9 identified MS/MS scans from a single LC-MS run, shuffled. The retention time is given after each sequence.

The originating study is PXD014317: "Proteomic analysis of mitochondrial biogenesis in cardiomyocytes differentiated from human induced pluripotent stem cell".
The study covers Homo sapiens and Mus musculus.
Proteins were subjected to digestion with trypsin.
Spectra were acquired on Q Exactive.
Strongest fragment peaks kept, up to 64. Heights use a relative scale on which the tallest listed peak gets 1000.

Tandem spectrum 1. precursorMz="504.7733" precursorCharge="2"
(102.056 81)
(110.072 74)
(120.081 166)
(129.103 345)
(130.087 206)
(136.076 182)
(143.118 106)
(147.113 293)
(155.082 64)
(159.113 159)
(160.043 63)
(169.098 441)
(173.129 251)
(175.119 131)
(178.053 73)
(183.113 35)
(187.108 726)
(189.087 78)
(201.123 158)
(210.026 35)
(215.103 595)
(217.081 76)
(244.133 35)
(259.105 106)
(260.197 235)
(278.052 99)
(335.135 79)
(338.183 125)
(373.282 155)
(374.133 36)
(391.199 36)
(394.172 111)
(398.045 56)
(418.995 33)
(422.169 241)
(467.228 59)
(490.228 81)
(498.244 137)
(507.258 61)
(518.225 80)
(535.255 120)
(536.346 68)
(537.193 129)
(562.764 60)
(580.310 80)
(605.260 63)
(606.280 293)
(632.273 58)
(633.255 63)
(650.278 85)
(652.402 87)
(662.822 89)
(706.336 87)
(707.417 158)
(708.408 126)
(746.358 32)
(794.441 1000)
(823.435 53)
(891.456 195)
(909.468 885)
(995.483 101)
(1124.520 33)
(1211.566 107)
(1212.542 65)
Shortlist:
- VDSGNYILK, probability 99%
Peak identities:
(102.056 81) "?"
(110.072 74) "?"
(120.081 166) "?"
(129.103 345) "y1-H2O"
(130.087 206) "y1-NH3"
(136.076 182) "immonium Y"
(143.118 106) "?"
(147.113 293) "y1"
(155.082 64) "?"
(159.113 159) "?"
(160.043 63) "?"
(169.098 441) "?"
(173.129 251) "?"
(175.119 131) "?"
(178.053 73) "?"
(183.113 35) "?"
(187.108 726) "a2"
(189.087 78) "?"
(201.123 158) "?"
(210.026 35) "?"
(215.103 595) "b2"
(217.081 76) "?"
(244.133 35) "?"
(259.105 106) "int. SGN"
(260.197 235) "y2"
(278.052 99) "?"
(335.135 79) "int. GNY"
(338.183 125) "?"
(373.282 155) "y3"
(374.133 36) "int. DSGN"
(391.199 36) "int. NYI"
(394.172 111) "?"
(398.045 56) "?"
(418.995 33) "?"
(422.169 241) "int. SGNY"
(467.228 59) "?"
(490.228 81) "?"
(498.244 137) "?"
(507.258 61) "?"
(518.225 80) "?"
(535.255 120) "?"
(536.346 68) "y4"
(537.193 129) "?"
(562.764 60) "?"
(580.310 80) "?"
(605.260 63) "?"
(606.280 293) "?"
(632.273 58) "?"
(633.255 63) "?"
(650.278 85) "?"
(652.402 87) "?"
(662.822 89) "?"
(706.336 87) "?"
(707.417 158) "?"
(708.408 126) "?"
(746.358 32) "?"
(794.441 1000) "y7"
(823.435 53) "?"
(891.456 195) "y8-H2O"
(909.468 885) "y8"
(995.483 101) "?"
(1124.520 33) "?"
(1211.566 107) "?"
(1212.542 65) "?"
Retention time: 76.0 min

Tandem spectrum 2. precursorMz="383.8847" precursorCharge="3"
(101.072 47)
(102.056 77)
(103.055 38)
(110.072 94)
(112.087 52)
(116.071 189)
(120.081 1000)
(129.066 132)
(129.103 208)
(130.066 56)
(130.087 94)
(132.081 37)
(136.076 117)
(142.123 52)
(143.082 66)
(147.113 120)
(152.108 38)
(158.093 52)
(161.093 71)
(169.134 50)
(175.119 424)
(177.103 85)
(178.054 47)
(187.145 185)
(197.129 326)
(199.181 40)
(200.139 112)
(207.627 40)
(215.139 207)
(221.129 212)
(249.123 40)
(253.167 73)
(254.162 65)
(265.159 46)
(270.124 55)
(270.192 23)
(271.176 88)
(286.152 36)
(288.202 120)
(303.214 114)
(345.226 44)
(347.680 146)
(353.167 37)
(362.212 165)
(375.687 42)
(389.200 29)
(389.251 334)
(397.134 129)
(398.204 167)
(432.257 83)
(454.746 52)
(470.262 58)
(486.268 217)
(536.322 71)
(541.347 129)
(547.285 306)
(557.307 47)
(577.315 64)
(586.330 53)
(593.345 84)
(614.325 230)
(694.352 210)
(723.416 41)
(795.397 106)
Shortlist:
- IRTDAGFTLR, probability 99%
Peak identities:
(101.072 47) "?"
(102.056 77) "?"
(103.055 38) "?"
(110.072 94) "?"
(112.087 52) "immonium R-NH3"
(116.071 189) "?"
(120.081 1000) "immonium F"
(129.066 132) "?"
(129.103 208) "?"
(130.066 56) "?"
(130.087 94) "?"
(132.081 37) "?"
(136.076 117) "?"
(142.123 52) "?"
(143.082 66) "?"
(147.113 120) "?"
(152.108 38) "?"
(158.093 52) "y1-NH3"
(161.093 71) "?"
(169.134 50) "?"
(175.119 424) "y1"
(177.103 85) "?"
(178.054 47) "?"
(187.145 185) "?"
(197.129 326) "?"
(199.181 40) "?"
(200.139 112) "?"
(207.627 40) "?"
(215.139 207) "?"
(221.129 212) "?"
(249.123 40) "?"
(253.167 73) "b2-NH3"
(254.162 65) "?"
(265.159 46) "?"
(270.124 55) "?"
(270.192 23) "b2"
(271.176 88) "y2-NH3"
(286.152 36) "?"
(288.202 120) "y2"
(303.214 114) "?"
(345.226 44) "?"
(347.680 146) "?"
(353.167 37) "?"
(362.212 165) "?"
(375.687 42) "?"
(389.200 29) "?"
(389.251 334) "y3"
(397.134 129) "?"
(398.204 167) "?"
(432.257 83) "?"
(454.746 52) "?"
(470.262 58) "?"
(486.268 217) "b4"
(536.322 71) "y4"
(541.347 129) "?"
(547.285 306) "?"
(557.307 47) "b5"
(577.315 64) "?"
(586.330 53) "a6"
(593.345 84) "y5"
(614.325 230) "b6"
(694.352 210) "?"
(723.416 41) "?"
(795.397 106) "?"
Retention time: 74.7 min

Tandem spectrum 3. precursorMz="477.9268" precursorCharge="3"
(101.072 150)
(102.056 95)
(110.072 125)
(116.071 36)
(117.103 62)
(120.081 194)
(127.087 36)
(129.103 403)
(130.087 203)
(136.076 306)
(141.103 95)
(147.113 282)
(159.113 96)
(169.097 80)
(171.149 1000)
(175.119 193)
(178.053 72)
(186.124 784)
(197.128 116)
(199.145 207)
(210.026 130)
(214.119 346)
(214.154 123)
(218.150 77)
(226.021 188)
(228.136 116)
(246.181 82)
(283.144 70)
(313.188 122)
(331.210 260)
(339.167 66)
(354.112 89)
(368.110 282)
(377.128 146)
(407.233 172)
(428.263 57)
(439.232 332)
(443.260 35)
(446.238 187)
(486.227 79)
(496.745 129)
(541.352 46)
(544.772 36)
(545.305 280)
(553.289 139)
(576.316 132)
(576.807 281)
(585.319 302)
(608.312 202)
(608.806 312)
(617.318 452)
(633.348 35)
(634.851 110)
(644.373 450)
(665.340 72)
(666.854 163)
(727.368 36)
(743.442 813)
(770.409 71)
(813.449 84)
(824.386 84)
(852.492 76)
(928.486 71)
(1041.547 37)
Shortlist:
- VVQLDVRDNM[+15.9949]VK, probability 99%
Peak identities:
(101.072 150) "immonium Q"
(102.056 95) "?"
(110.072 125) "?"
(116.071 36) "?"
(117.103 62) "?"
(120.081 194) "?"
(127.087 36) "?"
(129.103 403) "y1-H2O"
(130.087 203) "y1-NH3"
(136.076 306) "?"
(141.103 95) "?"
(147.113 282) "y1"
(159.113 96) "?"
(169.097 80) "?"
(171.149 1000) "a2"
(175.119 193) "?"
(178.053 72) "?"
(186.124 784) "?"
(197.128 116) "?"
(199.145 207) "b2"
(210.026 130) "?"
(214.119 346) "?"
(214.154 123) "?"
(218.150 77) "?"
(226.021 188) "?"
(228.136 116) "?"
(246.181 82) "y2"
(283.144 70) "?"
(313.188 122) "?"
(331.210 260) "?"
(339.167 66) "?"
(354.112 89) "?"
(368.110 282) "?"
(377.128 146) "?"
(407.233 172) "y7-CH4SO++"
(428.263 57) "?"
(439.232 332) "y7++"
(443.260 35) "y4-CH4SO"
(446.238 187) "?"
(486.227 79) "?"
(496.745 129) "y8++"
(541.352 46) "?"
(544.772 36) "y9-NH3++"
(545.305 280) "?"
(553.289 139) "y9++"
(576.316 132) "?"
(576.807 281) "?"
(585.319 302) "y10-CH4SO++"
(608.312 202) "y10-H2O++"
(608.806 312) "y10-NH3++"
(617.318 452) "y10++"
(633.348 35) "?"
(634.851 110) "y11-CH4SO++"
(644.373 450) "?"
(665.340 72) "?"
(666.854 163) "y11++"
(727.368 36) "?"
(743.442 813) "?"
(770.409 71) "?"
(813.449 84) "?"
(824.386 84) "?"
(852.492 76) "?"
(928.486 71) "y8-CH4SO"
(1041.547 37) "?"
Probable co-eluting peptide: NVVVVDGVR (2+, m/z 478.78): y1 175.119, b2 214.119, b3 313.188, y3 331.210, y4 446.238, y5 545.305, y6 644.373, y7 743.442
Retention time: 64.9 min

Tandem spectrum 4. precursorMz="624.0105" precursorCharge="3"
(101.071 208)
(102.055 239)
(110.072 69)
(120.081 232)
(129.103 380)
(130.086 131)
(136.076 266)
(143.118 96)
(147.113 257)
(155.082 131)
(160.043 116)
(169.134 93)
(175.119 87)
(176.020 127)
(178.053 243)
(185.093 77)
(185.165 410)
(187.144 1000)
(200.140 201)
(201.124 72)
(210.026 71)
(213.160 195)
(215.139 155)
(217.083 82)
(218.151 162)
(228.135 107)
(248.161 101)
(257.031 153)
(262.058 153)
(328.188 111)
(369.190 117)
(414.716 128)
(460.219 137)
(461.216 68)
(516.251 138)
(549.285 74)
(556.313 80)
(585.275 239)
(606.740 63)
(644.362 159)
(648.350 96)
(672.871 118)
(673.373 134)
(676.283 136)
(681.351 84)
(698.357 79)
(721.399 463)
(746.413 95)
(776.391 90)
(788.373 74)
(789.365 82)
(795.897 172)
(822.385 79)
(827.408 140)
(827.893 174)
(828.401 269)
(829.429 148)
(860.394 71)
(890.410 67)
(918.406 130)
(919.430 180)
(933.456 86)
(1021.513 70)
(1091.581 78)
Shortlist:
- VLDTPGPVSDLKVSDVTK, probability 99%
Peak identities:
(101.071 208) "?"
(102.055 239) "?"
(110.072 69) "?"
(120.081 232) "?"
(129.103 380) "y1-H2O"
(130.086 131) "y1-NH3"
(136.076 266) "?"
(143.118 96) "?"
(147.113 257) "y1"
(155.082 131) "?"
(160.043 116) "?"
(169.134 93) "?"
(175.119 87) "?"
(176.020 127) "?"
(178.053 243) "?"
(185.093 77) "?"
(185.165 410) "a2"
(187.144 1000) "?"
(200.140 201) "?"
(201.124 72) "?"
(210.026 71) "?"
(213.160 195) "b2"
(215.139 155) "?"
(217.083 82) "?"
(218.151 162) "?"
(228.135 107) "?"
(248.161 101) "y2"
(257.031 153) "?"
(262.058 153) "?"
(328.188 111) "b3"
(369.190 117) "?"
(414.716 128) "?"
(460.219 137) "?"
(461.216 68) "?"
(516.251 138) "?"
(549.285 74) "y5"
(556.313 80) "?"
(585.275 239) "?"
(606.740 63) "?"
(644.362 159) "y12++"
(648.350 96) "y6"
(672.871 118) "y13++"
(673.373 134) "y13++ isotope"
(676.283 136) "?"
(681.351 84) "?"
(698.357 79) "?"
(721.399 463) "y14++"
(746.413 95) "?"
(776.391 90) "?"
(788.373 74) "?"
(789.365 82) "?"
(795.897 172) "?"
(822.385 79) "?"
(827.408 140) "?"
(827.893 174) "?"
(828.401 269) "?"
(829.429 148) "y16++"
(860.394 71) "?"
(890.410 67) "?"
(918.406 130) "?"
(919.430 180) "?"
(933.456 86) "?"
(1021.513 70) "?"
(1091.581 78) "?"
Retention time: 102.9 min

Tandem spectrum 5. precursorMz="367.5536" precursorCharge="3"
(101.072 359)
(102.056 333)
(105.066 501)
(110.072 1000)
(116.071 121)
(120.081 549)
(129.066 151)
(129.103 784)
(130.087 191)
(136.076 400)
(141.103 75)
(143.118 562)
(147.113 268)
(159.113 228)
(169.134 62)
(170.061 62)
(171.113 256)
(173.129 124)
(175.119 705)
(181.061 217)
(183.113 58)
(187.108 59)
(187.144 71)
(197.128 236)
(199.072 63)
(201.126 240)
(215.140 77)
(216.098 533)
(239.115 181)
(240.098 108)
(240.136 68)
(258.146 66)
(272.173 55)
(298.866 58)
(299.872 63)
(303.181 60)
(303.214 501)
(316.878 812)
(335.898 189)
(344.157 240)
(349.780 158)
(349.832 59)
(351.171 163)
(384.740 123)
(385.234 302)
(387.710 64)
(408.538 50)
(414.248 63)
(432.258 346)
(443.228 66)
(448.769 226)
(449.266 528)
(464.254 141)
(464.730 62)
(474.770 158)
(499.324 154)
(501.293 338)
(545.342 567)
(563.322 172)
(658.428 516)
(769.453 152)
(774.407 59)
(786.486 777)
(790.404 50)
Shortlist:
- VSQQILEKR, probability 99%
Peak identities:
(101.072 359) "immonium Q"
(102.056 333) "immonium E"
(105.066 501) "?"
(110.072 1000) "?"
(116.071 121) "?"
(120.081 549) "?"
(129.066 151) "?"
(129.103 784) "?"
(130.087 191) "?"
(136.076 400) "?"
(141.103 75) "?"
(143.118 562) "?"
(147.113 268) "?"
(159.113 228) "a2"
(169.134 62) "?"
(170.061 62) "?"
(171.113 256) "?"
(173.129 124) "?"
(175.119 705) "y1"
(181.061 217) "?"
(183.113 58) "?"
(187.108 59) "b2"
(187.144 71) "?"
(197.128 236) "?"
(199.072 63) "?"
(201.126 240) "?"
(215.140 77) "?"
(216.098 533) "?"
(239.115 181) "?"
(240.098 108) "?"
(240.136 68) "?"
(258.146 66) "?"
(272.173 55) "?"
(298.866 58) "?"
(299.872 63) "?"
(303.181 60) "?"
(303.214 501) "y2"
(316.878 812) "?"
(335.898 189) "?"
(344.157 240) "int. SQQ"
(349.780 158) "?"
(349.832 59) "?"
(351.171 163) "?"
(384.740 123) "y6-H2O++"
(385.234 302) "y6-NH3++"
(387.710 64) "?"
(408.538 50) "?"
(414.248 63) "y3-H2O"
(432.258 346) "y3"
(443.228 66) "b4"
(448.769 226) "y7-H2O++"
(449.266 528) "y7-NH3++"
(464.254 141) "?"
(464.730 62) "?"
(474.770 158) "?"
(499.324 154) "?"
(501.293 338) "y8++"
(545.342 567) "y4"
(563.322 172) "?"
(658.428 516) "y5"
(769.453 152) "y6-NH3"
(774.407 59) "?"
(786.486 777) "y6"
(790.404 50) "?"
Retention time: 40.9 min

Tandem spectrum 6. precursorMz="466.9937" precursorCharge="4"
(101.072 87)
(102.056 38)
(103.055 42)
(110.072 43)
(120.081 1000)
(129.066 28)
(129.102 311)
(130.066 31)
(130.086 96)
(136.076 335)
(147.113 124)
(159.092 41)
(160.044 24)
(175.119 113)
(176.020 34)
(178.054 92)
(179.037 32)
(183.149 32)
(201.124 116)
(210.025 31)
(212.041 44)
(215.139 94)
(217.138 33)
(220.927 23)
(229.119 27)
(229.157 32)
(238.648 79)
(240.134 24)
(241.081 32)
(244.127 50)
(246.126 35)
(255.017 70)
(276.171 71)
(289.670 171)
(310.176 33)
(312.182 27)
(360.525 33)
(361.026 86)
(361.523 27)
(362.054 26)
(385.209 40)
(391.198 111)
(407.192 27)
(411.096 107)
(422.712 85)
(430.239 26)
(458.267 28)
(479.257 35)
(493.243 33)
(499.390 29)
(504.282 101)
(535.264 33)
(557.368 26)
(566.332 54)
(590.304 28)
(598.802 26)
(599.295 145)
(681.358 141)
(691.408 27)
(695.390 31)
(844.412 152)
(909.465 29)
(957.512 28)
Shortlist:
- FKDIFQEIYDKQYK, probability 99%
Peak identities:
(101.072 87) "immonium Q"
(102.056 38) "immonium E"
(103.055 42) "?"
(110.072 43) "?"
(120.081 1000) "immonium F"
(129.066 28) "?"
(129.102 311) "y1-H2O"
(130.066 31) "?"
(130.086 96) "y1-NH3"
(136.076 335) "immonium Y"
(147.113 124) "y1"
(159.092 41) "?"
(160.044 24) "?"
(175.119 113) "?"
(176.020 34) "?"
(178.054 92) "?"
(179.037 32) "?"
(183.149 32) "?"
(201.124 116) "int. DI-CO"
(210.025 31) "?"
(212.041 44) "?"
(215.139 94) "?"
(217.138 33) "?"
(220.927 23) "?"
(229.119 27) "int. DI"
(229.157 32) "?"
(238.648 79) "?"
(240.134 24) "?"
(241.081 32) "?"
(244.127 50) "?"
(246.126 35) "?"
(255.017 70) "?"
(276.171 71) "b2"
(289.670 171) "?"
(310.176 33) "y2"
(312.182 27) "?"
(360.525 33) "?"
(361.026 86) "?"
(361.523 27) "?"
(362.054 26) "?"
(385.209 40) "?"
(391.198 111) "b3"
(407.192 27) "int. YDK"
(411.096 107) "?"
(422.712 85) "y6++"
(430.239 26) "?"
(458.267 28) "?"
(479.257 35) "y7++"
(493.243 33) "?"
(499.390 29) "?"
(504.282 101) "b4"
(535.264 33) "y8-NH3++"
(557.368 26) "?"
(566.332 54) "y4"
(590.304 28) "?"
(598.802 26) "y9-H2O++"
(599.295 145) "y9-NH3++"
(681.358 141) "y5"
(691.408 27) "?"
(695.390 31) "?"
(844.412 152) "y6"
(909.465 29) "?"
(957.512 28) "y7"
Retention time: 123.1 min

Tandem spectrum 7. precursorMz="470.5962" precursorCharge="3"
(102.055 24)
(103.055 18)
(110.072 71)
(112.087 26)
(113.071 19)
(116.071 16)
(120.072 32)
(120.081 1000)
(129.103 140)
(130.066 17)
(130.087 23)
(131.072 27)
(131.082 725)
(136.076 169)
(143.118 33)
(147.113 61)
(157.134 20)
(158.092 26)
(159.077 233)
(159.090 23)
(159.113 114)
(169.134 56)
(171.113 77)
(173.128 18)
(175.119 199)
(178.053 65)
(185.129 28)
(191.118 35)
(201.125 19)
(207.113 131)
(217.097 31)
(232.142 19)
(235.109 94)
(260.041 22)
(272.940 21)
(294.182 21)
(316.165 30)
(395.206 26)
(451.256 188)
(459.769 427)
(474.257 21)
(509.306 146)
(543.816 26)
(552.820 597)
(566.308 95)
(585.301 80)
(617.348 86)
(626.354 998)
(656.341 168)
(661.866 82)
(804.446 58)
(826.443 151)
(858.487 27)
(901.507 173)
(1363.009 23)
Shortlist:
- SAFSVPVRPFFR, probability 99%
Peak identities:
(102.055 24) "?"
(103.055 18) "?"
(110.072 71) "?"
(112.087 26) "immonium R-NH3"
(113.071 19) "?"
(116.071 16) "?"
(120.072 32) "?"
(120.081 1000) "immonium F"
(129.103 140) "?"
(130.066 17) "?"
(130.087 23) "?"
(131.072 27) "?"
(131.082 725) "a2"
(136.076 169) "?"
(143.118 33) "?"
(147.113 61) "?"
(157.134 20) "?"
(158.092 26) "y1-NH3"
(159.077 233) "b2"
(159.090 23) "?"
(159.113 114) "?"
(169.134 56) "?"
(171.113 77) "?"
(173.128 18) "?"
(175.119 199) "y1"
(178.053 65) "?"
(185.129 28) "?"
(191.118 35) "?"
(201.125 19) "?"
(207.113 131) "int. FS-CO"
(217.097 31) "int. FS-H2O"
(232.142 19) "?"
(235.109 94) "int. FS"
(260.041 22) "?"
(272.940 21) "?"
(294.182 21) "?"
(316.165 30) "?"
(395.206 26) "?"
(451.256 188) "y7-NH3++"
(459.769 427) "y7++"
(474.257 21) "?"
(509.306 146) "y8++"
(543.816 26) "y9-H2O++"
(552.820 597) "y9++"
(566.308 95) "y4"
(585.301 80) "?"
(617.348 86) "y10-H2O++"
(626.354 998) "y10++"
(656.341 168) "?"
(661.866 82) "y11++"
(804.446 58) "y6-NH3"
(826.443 151) "?"
(858.487 27) "?"
(901.507 173) "y7-NH3"
(1363.009 23) "?"
Retention time: 121.9 min

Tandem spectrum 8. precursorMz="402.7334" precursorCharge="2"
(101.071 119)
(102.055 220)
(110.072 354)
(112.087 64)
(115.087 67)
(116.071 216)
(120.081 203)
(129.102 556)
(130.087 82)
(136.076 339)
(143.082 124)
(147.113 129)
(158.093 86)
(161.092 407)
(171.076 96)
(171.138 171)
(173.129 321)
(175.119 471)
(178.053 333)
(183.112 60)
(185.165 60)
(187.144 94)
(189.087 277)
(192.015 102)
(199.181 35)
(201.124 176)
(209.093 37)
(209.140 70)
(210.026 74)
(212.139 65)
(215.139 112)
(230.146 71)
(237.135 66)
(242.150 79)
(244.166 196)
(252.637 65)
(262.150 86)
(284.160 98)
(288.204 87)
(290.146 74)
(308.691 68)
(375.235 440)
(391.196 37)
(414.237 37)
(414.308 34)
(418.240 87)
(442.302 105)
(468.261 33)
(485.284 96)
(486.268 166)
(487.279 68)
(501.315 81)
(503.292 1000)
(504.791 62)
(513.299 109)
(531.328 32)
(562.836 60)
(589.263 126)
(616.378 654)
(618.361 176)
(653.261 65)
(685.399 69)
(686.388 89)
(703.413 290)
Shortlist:
- TSIQSLR, probability 98%
Peak identities:
(101.071 119) "immonium Q"
(102.055 220) "?"
(110.072 354) "?"
(112.087 64) "immonium R-NH3"
(115.087 67) "?"
(116.071 216) "?"
(120.081 203) "?"
(129.102 556) "?"
(130.087 82) "?"
(136.076 339) "?"
(143.082 124) "?"
(147.113 129) "?"
(158.093 86) "y1-NH3"
(161.092 407) "a2"
(171.076 96) "b2-H2O"
(171.138 171) "?"
(173.129 321) "int. SI-CO"
(175.119 471) "y1"
(178.053 333) "?"
(183.112 60) "int. SI-H2O"
(185.165 60) "?"
(187.144 94) "?"
(189.087 277) "b2"
(192.015 102) "?"
(199.181 35) "?"
(201.124 176) "int. SI"
(209.093 37) "?"
(209.140 70) "?"
(210.026 74) "?"
(212.139 65) "?"
(215.139 112) "?"
(230.146 71) "?"
(237.135 66) "?"
(242.150 79) "int. IQ"
(244.166 196) "?"
(252.637 65) "?"
(262.150 86) "?"
(284.160 98) "b3-H2O"
(288.204 87) "y2"
(290.146 74) "?"
(308.691 68) "y5++"
(375.235 440) "y3"
(391.196 37) "?"
(414.237 37) "?"
(414.308 34) "?"
(418.240 87) "?"
(442.302 105) "?"
(468.261 33) "?"
(485.284 96) "y4-H2O"
(486.268 166) "y4-NH3"
(487.279 68) "?"
(501.315 81) "?"
(503.292 1000) "y4"
(504.791 62) "?"
(513.299 109) "?"
(531.328 32) "?"
(562.836 60) "?"
(589.263 126) "?"
(616.378 654) "y5"
(618.361 176) "?"
(653.261 65) "?"
(685.399 69) "y6-H2O"
(686.388 89) "y6-NH3"
(703.413 290) "y6"
Retention time: 51.5 min

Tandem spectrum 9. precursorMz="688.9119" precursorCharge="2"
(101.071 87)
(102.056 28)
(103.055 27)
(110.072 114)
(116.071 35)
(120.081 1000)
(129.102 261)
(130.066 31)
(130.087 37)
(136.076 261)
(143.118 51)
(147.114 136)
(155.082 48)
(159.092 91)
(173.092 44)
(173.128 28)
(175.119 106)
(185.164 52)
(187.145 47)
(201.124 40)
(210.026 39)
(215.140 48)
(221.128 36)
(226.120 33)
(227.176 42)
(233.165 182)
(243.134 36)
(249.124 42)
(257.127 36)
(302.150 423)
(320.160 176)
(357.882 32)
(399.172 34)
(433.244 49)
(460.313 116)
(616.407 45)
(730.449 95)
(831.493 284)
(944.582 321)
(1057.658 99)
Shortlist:
- ATFIITNGVSLLK, probability 99%
Peak identities:
(101.071 87) "?"
(102.056 28) "?"
(103.055 27) "?"
(110.072 114) "?"
(116.071 35) "?"
(120.081 1000) "immonium F"
(129.102 261) "y1-H2O"
(130.066 31) "?"
(130.087 37) "y1-NH3"
(136.076 261) "?"
(143.118 51) "?"
(147.114 136) "y1"
(155.082 48) "b2-H2O"
(159.092 91) "?"
(173.092 44) "b2"
(173.128 28) "int. SL-CO"
(175.119 106) "?"
(185.164 52) "?"
(187.145 47) "int. IT-CO"
(201.124 40) "int. SL"
(210.026 39) "?"
(215.140 48) "int. IT"
(221.128 36) "int. TF-CO"
(226.120 33) "?"
(227.176 42) "int. II"
(233.165 182) "?"
(243.134 36) "?"
(249.124 42) "int. TF"
(257.127 36) "?"
(302.150 423) "b3-H2O"
(320.160 176) "b3"
(357.882 32) "?"
(399.172 34) "?"
(433.244 49) "b4"
(460.313 116) "y4"
(616.407 45) "y6"
(730.449 95) "y7"
(831.493 284) "y8"
(944.582 321) "y9"
(1057.658 99) "y10"
Retention time: 141.8 min